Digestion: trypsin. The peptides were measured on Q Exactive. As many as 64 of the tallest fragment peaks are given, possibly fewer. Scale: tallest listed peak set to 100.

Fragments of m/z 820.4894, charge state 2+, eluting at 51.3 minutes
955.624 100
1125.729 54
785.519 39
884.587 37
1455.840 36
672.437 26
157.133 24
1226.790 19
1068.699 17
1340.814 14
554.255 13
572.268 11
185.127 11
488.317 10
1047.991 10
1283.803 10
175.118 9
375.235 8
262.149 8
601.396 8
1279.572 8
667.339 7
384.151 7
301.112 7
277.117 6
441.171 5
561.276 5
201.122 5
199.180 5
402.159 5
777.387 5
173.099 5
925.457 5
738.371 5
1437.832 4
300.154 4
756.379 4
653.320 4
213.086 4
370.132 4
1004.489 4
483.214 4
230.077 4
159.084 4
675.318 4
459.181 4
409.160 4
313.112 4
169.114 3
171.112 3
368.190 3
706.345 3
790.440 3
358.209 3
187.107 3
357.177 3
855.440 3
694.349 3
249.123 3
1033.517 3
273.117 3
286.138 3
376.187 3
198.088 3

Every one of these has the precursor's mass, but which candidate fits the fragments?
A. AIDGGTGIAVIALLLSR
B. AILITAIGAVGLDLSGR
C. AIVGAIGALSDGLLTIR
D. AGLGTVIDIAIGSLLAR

A.

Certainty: 99%
Peak identities: 157.133 = a2, 171.112 = GI internal, 175.118 = y1, 185.127 = b2, 201.122 = LS internal, 230.077 = DGG internal, 262.149 = y2, 273.117 = GGTG internal, 286.138 = IDG internal, 300.154 = b3, 357.177 = b4, 358.209 = y3-NH3, 375.235 = y3, 488.317 = y4, 554.255 = b7-H2O, 572.268 = b7, 601.396 = y5, 667.339 = b8-H2O, 672.437 = y6, 738.371 = b9-H2O, 756.379 = b9, 785.519 = y7, 855.440 = b10, 884.587 = y8, 955.624 = y9, 1068.699 = y10, 1125.729 = y11, 1226.790 = y12, 1283.803 = y13, 1340.814 = y14, 1437.832 = y15-H2O, 1455.840 = y15